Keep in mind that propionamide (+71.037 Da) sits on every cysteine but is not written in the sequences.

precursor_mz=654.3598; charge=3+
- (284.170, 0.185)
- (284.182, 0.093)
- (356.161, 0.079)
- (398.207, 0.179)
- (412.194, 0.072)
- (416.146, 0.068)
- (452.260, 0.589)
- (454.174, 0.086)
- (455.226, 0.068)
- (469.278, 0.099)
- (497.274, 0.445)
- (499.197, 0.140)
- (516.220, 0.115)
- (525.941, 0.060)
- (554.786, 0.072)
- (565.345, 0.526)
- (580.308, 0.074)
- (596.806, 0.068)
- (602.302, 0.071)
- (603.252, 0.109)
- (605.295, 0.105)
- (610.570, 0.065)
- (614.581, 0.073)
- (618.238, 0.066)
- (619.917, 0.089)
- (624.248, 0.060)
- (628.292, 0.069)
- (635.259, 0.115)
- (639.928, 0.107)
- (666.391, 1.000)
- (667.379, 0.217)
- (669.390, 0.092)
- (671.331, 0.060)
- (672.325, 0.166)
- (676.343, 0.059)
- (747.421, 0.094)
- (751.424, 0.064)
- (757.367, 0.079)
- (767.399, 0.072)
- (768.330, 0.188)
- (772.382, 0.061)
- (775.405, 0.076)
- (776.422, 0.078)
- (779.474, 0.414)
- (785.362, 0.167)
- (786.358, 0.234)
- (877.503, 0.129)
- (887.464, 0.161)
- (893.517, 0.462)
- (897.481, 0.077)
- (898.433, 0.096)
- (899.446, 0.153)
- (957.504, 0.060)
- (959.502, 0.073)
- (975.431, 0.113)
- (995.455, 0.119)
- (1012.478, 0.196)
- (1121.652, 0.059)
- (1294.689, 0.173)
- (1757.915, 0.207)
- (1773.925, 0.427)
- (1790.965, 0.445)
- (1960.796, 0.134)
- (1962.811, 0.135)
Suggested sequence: GLPQTAVCNLNITLPAHK (99%)
Chemical formula: C86H145N25O25S; Calculated monoisotopic mass: 1960.0564 Da; Error: +0.6 ppm; Protein match: Ankyrin-3 (ANK3, Q12955); Species: Homo sapiens
Assignments: y6+ at 666.39 | y4+ at 452.26 | y5+ at 565.35 | y8+ at 893.52 | b5+ at 497.27 | y16+ at 1790.97 | y16-NH3+ at 1773.93 | y7+ at 779.47 | b7+ at 667.38 | y2+ at 284.17 | y11+ at 1294.69 | y16-NH3++ at 887.46 | CNLN internal at 516.22 | a5+ at 469.28

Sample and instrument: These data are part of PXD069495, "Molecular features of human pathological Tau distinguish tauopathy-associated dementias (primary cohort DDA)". The sample originates from Homo sapiens. The peptides come from proteins digested with trypsin. Mass spectrometer: timsTOF Pro.